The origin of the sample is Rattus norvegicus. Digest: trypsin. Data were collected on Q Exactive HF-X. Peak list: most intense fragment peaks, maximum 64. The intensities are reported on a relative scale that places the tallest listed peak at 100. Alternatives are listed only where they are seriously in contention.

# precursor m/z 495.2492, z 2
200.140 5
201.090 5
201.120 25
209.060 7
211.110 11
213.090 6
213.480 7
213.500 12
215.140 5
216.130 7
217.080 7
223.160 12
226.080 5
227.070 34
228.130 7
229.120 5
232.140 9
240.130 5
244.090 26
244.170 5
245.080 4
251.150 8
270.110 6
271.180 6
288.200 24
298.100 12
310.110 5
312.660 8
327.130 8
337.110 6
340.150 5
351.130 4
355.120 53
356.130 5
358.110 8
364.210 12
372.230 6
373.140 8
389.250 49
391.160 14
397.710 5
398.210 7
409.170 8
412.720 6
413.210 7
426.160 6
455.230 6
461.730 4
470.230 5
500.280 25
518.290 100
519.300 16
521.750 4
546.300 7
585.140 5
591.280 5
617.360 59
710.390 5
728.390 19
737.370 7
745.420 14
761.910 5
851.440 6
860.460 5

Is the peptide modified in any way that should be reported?
Negative.

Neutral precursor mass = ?
The value is 988.484 Da, the product of (m/z − 1.00728) and 2.

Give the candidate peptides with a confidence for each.
1) EDQVETLR (confidence 99%)

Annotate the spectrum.
215.140 = int. TL, 217.080 = a2, 227.070 = b2-H2O, 229.120 = int. VE, 245.080 = b2, 271.180 = y2-NH3, 288.200 = y2, 355.120 = b3-H2O, 364.210 = y6-H2O^2+, 372.230 = y3-NH3, 373.140 = b3, 389.250 = y3, 500.280 = y4-H2O, 518.290 = y4, 617.360 = y5, 728.390 = y6-NH3, 745.420 = y6, 860.460 = y7

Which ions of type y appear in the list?
y2, y3, y4, y5, y6 and y7.

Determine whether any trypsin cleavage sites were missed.
No missed sites.

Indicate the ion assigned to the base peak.
The signal at m/z 518.290 corresponds to y4, namely the last 4 residues (ETLR), charge 1+.